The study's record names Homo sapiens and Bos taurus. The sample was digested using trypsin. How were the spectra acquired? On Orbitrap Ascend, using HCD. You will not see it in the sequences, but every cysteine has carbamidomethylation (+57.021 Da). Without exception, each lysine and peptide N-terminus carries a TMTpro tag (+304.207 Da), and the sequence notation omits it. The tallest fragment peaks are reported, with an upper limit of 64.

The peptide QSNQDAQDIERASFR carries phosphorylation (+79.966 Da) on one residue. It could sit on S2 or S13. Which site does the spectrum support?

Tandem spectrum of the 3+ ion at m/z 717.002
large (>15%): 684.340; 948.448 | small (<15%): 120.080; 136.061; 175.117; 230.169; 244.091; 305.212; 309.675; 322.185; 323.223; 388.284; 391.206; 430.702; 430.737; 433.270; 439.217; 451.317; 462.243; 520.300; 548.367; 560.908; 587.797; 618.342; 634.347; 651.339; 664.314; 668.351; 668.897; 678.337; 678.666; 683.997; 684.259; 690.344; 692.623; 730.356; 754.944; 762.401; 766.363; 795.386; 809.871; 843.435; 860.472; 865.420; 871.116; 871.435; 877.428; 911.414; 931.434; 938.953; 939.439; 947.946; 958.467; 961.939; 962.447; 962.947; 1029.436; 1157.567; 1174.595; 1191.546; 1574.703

QSNQDAQDIERAS[Phospho]FR, modified at S13. The evidence from b(3) at 634.347, b(5) at 877.428 and b(8) at 1191.546 fits S13 and not S2.

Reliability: very strong, 99%
What each peak is:
| m/z | ion |
|---|---|
| 684.340 | precursor-H3PO4+++ |
| 587.797 | y(10)-H3PO4++ |
| 175.117 | y(1) |
| 430.737 | y(7)-H3PO4++ |
| 877.428 | b(5) |
| 322.185 | y(2) |
| 865.420 | b(13)-H3PO4++ |
| 433.270 | b(1) |
| 305.212 | whole tag |
| 1191.546 | b(8) |
| 938.953 | b(14)-H3PO4++ |
| 462.243 | y(4)-H3PO4 |
| 634.347 | b(3) |
| 809.871 | y(14)-H3PO4++ |
| 795.386 | b(11)++ |
| 520.300 | b(2) |
| 309.675 | y(5)-H3PO4++ |
| 244.091 | internal QD |
| 120.080 | F immonium |
| 1174.595 | y(10)-H3PO4 |
| 618.342 | y(5)-H3PO4 |
| 762.401 | b(4) |
| 766.363 | y(13)-H3PO4++ |
| 860.472 | y(7)-H3PO4 |
| 391.206 | y(3)-H3PO4 |
| 931.434 | b(6)-NH3 |